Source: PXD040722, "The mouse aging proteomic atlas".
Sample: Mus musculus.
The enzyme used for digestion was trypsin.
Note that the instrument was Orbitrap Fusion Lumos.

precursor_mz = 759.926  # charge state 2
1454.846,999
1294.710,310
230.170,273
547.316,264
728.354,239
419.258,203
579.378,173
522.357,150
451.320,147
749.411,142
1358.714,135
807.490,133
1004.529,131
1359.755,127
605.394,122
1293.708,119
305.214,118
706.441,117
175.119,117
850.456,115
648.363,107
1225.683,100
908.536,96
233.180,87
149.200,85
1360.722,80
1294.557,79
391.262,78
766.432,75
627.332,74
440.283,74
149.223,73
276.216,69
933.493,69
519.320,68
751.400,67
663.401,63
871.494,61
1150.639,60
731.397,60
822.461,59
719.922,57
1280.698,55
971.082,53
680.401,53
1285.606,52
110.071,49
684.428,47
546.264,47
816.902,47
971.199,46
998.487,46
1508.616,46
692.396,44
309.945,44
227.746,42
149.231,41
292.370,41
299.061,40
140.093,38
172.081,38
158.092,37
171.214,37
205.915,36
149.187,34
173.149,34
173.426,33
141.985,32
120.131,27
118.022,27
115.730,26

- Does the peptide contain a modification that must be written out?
  Yes. The peptide carries the following: a TMTpro tag on the N-terminus, oxidation on M6 and a TMTpro tag on K8.

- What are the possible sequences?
  [TMTpro]-NQTTTM[Oxidation]AK[TMTpro] (0.99)

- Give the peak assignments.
  cleaved tag 305.214, a1 391.262, b1 419.258, y1 451.320, a2 519.320, y2 522.357, b2 547.316, y3-CH4SO 605.394, b3 648.363, y4-CH4SO 706.441, b4-H2O 731.397, b4 749.411, y5-CH4SO 807.490, a5 822.461, b5 850.456, y5 871.494, y6-CH4SO 908.536, b6-CH4SO 933.493, b7-CH4SO 1004.529

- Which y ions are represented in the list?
  y1, y2 and y5.